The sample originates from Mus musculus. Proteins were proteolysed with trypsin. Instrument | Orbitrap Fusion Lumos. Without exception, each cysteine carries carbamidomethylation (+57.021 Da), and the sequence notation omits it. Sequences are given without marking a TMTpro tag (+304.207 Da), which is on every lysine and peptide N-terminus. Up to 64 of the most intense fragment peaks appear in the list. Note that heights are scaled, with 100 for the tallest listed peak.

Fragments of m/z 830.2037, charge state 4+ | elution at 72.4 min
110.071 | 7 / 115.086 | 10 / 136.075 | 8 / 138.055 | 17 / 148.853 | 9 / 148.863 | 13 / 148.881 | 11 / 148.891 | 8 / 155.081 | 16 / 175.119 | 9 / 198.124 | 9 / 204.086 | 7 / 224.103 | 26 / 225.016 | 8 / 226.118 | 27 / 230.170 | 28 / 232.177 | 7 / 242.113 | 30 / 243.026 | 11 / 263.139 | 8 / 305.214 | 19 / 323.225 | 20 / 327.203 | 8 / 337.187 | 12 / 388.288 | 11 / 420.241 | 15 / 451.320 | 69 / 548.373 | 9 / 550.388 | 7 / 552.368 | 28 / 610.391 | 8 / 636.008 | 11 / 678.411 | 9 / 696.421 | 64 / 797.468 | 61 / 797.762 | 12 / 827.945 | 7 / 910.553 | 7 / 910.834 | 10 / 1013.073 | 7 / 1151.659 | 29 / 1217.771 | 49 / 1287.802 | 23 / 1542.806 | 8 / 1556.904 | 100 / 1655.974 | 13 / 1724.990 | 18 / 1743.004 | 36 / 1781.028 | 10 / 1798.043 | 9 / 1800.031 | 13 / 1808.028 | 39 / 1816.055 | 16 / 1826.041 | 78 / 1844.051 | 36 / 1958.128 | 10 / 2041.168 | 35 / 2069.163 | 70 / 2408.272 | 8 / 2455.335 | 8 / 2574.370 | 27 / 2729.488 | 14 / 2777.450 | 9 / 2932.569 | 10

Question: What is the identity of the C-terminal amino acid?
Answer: Lysine [K].

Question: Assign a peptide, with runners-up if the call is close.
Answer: DKRPLS[Phospho]GPDVSTPQPGSLTSGTK
Probability: 0.98
Alternatives: -

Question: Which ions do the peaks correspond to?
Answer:
m/z 1556.904: b9-H3PO4
m/z 2069.163: b14-H3PO4
m/z 451.320: y1
m/z 696.421: y4
m/z 797.468: y5
m/z 1844.051: b12-H3PO4
m/z 1743.004: b11-H3PO4
m/z 242.113: int. PGS
m/z 1151.659: y9
m/z 552.368: y2
m/z 226.118: int. PQ
m/z 224.103: int. PGS-H2O
m/z 1287.802: b6-H3PO4
m/z 305.214: whole tag
m/z 155.081: int. GP
m/z 420.241: b1
m/z 1655.974: b10-H3PO4
m/z 678.411: y4-H2O
m/z 198.124: int. PQ-CO
m/z 910.553: y6
m/z 827.945: b9 2+